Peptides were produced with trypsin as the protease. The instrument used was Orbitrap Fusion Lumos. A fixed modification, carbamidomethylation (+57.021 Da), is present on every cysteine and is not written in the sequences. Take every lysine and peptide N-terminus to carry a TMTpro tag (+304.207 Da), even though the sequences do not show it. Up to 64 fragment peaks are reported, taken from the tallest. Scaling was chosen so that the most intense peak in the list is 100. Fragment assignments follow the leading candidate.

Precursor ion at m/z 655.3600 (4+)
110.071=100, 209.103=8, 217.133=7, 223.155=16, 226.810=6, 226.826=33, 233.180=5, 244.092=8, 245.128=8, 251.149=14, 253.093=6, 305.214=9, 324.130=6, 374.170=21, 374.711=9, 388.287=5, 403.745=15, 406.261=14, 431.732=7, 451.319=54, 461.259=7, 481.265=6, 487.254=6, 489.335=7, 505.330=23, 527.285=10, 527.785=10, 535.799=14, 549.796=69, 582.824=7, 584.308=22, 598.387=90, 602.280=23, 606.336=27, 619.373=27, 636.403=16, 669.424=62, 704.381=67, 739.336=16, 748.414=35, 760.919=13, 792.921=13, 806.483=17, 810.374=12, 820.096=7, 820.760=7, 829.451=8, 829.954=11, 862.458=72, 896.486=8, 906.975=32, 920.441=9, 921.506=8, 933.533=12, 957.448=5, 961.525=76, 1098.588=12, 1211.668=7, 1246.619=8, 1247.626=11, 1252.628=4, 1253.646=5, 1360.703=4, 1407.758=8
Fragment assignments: {"451.319": "y1 +K", "598.387": "y2 +F", "669.424": "y3 +A", "806.483": "y4 +H", "403.745": "y4^2", "921.506": "y5 +N[Deamidated]", "461.259": "y5^2", "1407.758": "y9", "704.381": "y9^2", "760.919": "y10^2 +L", "829.451": "y11^2 +H", "406.261": "b1 +T", "505.330": "b2 +V", "619.373": "b3 +N", "748.414": "b4 +E", "862.458": "b5 +N", "961.525": "b6 +V", "1098.588": "b7 +H", "549.796": "b7^2", "1211.668": "b8 +L", "606.336": "b8^2", "792.921": "b11^2 +PFE", "906.975": "b13^2 +LN[Deamidated]", "933.533": "a6", "209.103": "HA internal", "217.133": "PF-28 internal", "223.155": "HL-28 internal", "244.092": "NE internal", "245.128": "PF internal", "251.149": "HL internal", "253.093": "N[Deamidated]H internal", "324.130": "N[Deamidated]HA internal", "374.170": "PFE internal", "487.254": "LPFE internal", "602.280": "PFELN[Deamidated] internal", "739.336": "PFELN[Deamidated]H internal", "110.071": "Imm-H", "305.214": "cleaved tag", "829.954": "y11^2 isotope"}
Match: TVNENVHLPFELN[Deamidated]HAFK (prob. 99%)
Modifications: deamidation on N13; Molecular formula: C108[13C]14H186N26[15N]4O33; Precursor mass error: -1.6 ppm; Share of listed intensity explained: 81%; Bonds covered: 14 of 16; Neutral mass: 2617.411 Da